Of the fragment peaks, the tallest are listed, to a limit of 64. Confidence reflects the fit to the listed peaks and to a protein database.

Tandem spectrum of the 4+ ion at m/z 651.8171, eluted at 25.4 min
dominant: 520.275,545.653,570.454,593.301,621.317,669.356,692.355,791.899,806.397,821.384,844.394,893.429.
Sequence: TAKTIASPGHGIMAMDESNATC[+57.0215]GKR
How sure: good
Modified residues: carbamidomethylation on C22 | Calculated monoisotopic mass: 2603.2254 Da | Error: +5.3 ppm
Annotation: {"y6": 692.355, "y5": 621.317, "y7": 806.397, "y8": 893.429, "b16^2": 791.899, "y4": 520.275}

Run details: Material from Arabidopsis thaliana was analysed. Recorded for this sample: strain: Col-0; time: 2.5 weeks growth; medium: soil, 16 hour photoperiod. Proteolysis: trypsin. Measurements were performed with Q Exactive as the instrument.